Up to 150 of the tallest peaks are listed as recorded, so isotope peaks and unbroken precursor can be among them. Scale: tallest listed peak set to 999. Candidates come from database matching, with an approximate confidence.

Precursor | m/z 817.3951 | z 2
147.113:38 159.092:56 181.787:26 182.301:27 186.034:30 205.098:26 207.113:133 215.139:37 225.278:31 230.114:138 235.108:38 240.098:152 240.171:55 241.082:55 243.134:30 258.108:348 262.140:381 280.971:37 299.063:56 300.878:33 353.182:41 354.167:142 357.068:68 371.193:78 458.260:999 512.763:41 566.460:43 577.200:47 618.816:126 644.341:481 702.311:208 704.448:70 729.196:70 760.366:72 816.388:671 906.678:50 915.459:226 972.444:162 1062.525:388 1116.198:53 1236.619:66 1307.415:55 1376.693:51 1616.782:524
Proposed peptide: QELSNFVGDWPVDK
Confidence: 99%
Elemental formula: C74H108N18O24
Calculated monoisotopic mass: 1632.7784 Da
Explained intensity: 62%
Cleavages seen: 8 of 13
Protein's organism: Mus musculus
Observed mass: 1632.776 Da
Order not fixed by the main ion series: Q1-E2, S4-N5, V7-D9, P11-V12
Identified fragments:
y1 +K 147.113
y2 +D 262.140
y4 +PV 458.260
y5 +W 644.341
y8 +VGD 915.459
y9 +F 1062.525
y12 +LSN 1376.693
b2 +QE 258.108
b3 +L 371.193
b2-H2O 240.098
b2-NH3 241.082
b3-H2O 353.182
b3-NH3 354.167
b6-NH3 702.311
b9-H2O 972.444
a2 230.114
int(EL-CO) 215.139
int(EL) 243.134
imm. W 159.092

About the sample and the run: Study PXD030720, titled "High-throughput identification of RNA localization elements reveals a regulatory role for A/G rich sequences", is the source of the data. The sample was prepared from Mus musculus. Conditions of this sample: material: RNA pull-down eluate from differentiated neuronal cell lysate; extract: desthiobiotinylated RNA affinity purification. Digested with trypsin. The peptides were measured on Q Exactive HF. The peak lists were processed by MaxQuant, which moves fragments of known charge to their 1+ m/z.